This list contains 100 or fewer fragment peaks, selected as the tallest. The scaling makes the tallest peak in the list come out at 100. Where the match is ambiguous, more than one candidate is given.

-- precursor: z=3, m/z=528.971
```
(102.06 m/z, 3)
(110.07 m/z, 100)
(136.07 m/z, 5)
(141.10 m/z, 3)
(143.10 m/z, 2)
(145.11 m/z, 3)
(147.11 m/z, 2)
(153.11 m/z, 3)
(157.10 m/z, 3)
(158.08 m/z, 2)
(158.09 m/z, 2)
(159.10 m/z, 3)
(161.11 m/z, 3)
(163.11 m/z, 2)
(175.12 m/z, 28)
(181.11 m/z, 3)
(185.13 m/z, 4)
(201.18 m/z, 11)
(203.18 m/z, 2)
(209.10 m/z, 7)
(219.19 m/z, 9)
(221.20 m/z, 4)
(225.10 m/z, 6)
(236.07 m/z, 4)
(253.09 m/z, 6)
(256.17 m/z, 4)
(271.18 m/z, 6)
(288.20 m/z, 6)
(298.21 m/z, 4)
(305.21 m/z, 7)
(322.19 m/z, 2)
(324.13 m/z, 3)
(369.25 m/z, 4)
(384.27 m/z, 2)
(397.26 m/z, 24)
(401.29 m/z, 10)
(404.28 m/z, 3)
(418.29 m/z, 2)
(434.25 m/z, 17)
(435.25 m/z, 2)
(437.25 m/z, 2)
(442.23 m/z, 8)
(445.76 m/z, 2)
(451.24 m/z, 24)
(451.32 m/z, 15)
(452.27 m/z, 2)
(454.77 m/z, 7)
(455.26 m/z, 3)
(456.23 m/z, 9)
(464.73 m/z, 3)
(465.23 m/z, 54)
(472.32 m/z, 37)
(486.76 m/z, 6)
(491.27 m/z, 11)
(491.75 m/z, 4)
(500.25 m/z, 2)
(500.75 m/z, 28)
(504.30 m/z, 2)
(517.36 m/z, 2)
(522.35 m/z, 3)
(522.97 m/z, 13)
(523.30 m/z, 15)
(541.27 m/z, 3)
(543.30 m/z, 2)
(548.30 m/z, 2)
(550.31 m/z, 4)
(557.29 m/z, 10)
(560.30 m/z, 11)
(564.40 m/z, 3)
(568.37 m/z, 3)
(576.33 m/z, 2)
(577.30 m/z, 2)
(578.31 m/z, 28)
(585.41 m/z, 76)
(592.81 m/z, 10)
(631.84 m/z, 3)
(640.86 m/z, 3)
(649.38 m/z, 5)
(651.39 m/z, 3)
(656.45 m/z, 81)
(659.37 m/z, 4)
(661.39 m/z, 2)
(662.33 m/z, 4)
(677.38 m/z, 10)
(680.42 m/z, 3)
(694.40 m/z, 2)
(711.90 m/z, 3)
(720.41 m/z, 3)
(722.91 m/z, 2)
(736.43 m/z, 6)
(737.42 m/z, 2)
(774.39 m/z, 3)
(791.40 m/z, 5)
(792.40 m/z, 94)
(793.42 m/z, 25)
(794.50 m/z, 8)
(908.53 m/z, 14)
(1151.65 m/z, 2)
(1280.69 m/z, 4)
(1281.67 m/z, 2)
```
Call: [iTRAQ8plex]-EGSVDHALALLR, firm, 99%
Mods: an iTRAQ 8-plex tag on the N-terminus
Calculated mass: 1583.8938 Da
Intensity explained: 77%
Protein match: Pentacotripeptide-repeat region of PRORP domain-containing protein (PTTT1_LOCUS33289, A0A8J9X487)
Order taken from the database: none
Fragment matches: E immonium at 102.06; H immonium at 110.07; y1-NH3 at 158.09; y1 at 175.12; internal HA-CO at 181.11; internal AL at 185.13; internal HA at 209.10; internal DH-CO at 225.10; internal DH at 253.09; internal ALA at 256.17; y2-NH3 at 271.18; y2 at 288.20; internal LAL at 298.21; tag ion at 305.21; internal HAL at 322.19; internal DHA at 324.13; internal ALAL at 369.25; y7²⁺ at 397.26; y3 at 401.29; b1 at 434.25; y8-H2O²⁺ at 445.76; y8²⁺ at 454.77; b6-H2O²⁺ at 456.23; b6²⁺ at 465.23; y4 at 472.32; b2 at 491.27; b7-H2O²⁺ at 491.75; b7²⁺ at 500.75; y9²⁺ at 504.30; precursor-H2O³⁺ at 522.97; precursor-H2O³⁺ M+1 at 523.30; a3 at 550.31; b8²⁺ at 557.29; b3-H2O at 560.30; y11²⁺ at 576.33; b3 at 578.31; y5 at 585.41; b9²⁺ at 592.81; a4 at 649.38; y6 at 656.45; b4-H2O at 659.37; b4 at 677.38; b5-H2O at 774.39; b5 at 792.40; y8 at 908.53; y11 at 1151.65

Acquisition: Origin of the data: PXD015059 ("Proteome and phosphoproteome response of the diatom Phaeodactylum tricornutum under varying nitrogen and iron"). Organism: Phaeodactylum tricornutum. Sample details: material: cells. Enzymatic digestion was performed using trypsin. Note that the instrument was LTQ Orbitrap Velos.